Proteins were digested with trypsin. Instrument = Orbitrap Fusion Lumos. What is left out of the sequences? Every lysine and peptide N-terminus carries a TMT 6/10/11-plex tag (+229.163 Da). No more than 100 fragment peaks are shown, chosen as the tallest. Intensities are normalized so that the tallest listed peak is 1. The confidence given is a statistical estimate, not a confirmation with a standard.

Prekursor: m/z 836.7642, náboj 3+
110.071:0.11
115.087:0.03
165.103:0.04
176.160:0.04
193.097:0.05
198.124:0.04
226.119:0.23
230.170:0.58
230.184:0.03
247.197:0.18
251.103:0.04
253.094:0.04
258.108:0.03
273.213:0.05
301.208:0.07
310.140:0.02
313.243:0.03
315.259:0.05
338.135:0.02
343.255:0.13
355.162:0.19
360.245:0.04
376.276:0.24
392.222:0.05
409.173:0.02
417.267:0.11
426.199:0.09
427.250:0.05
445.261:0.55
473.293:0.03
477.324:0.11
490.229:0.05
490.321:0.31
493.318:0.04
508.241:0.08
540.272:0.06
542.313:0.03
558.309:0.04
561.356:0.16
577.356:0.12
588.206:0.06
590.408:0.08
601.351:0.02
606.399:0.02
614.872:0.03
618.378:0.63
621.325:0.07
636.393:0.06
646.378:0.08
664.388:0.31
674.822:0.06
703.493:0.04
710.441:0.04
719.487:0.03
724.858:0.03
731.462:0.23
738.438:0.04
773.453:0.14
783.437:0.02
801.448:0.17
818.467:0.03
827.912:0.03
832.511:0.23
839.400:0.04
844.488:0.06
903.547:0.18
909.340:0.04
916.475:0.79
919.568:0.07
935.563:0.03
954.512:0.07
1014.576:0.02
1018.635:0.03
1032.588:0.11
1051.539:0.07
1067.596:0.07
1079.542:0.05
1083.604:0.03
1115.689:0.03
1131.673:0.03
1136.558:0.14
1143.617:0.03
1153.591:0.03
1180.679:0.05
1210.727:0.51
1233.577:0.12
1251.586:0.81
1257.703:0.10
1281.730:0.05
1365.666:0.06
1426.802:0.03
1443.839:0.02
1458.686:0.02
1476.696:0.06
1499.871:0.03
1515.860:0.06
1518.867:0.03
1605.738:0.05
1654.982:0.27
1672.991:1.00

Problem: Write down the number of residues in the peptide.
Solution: Peptide length = 19 residues.

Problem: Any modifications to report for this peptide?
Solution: Modifications to report: none.

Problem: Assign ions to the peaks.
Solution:
y1: 376.28
y3: 561.36
y4: 618.38
y5: 731.46
y6: 832.51
y7: 903.55
y8: 1032.59
y10: 1257.70
b1: 343.26
b2: 490.32
b3: 577.36
b4: 664.39
b5: 801.45
b6: 916.48
b7: 1079.54
b7(2+): 540.27
b8: 1136.56
b9: 1251.59
b10(2+): 674.82
b11: 1476.70
b12: 1605.74
y2-17: 473.29
y4-17: 601.35
y8-18: 1014.58
y9-17: 1143.62
b4-18: 646.38
b5-18: 783.44
b5-18(2+): 392.22
b9-18: 1233.58
b11-18: 1458.69
a1: 315.26
a4: 636.39
a5: 773.45
a7: 1051.54
int(PQ-28): 198.12
int(PQ): 226.12
int(HD): 253.09
int(QE): 258.11
int(PQE): 355.16
int(PQEA): 426.20
immonium H: 110.07
tag ion: 230.17

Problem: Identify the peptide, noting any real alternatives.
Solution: LFSSHDYGDPQEATLGANK (secure)

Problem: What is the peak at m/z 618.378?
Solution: Peak at m/z 618.378, assigned y4: the last 4 residues (GANK), charge 1+.

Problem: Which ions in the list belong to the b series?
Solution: b1, b2, b3, b4, b5, b6, b7, b8, b9, b10, b11 and b12.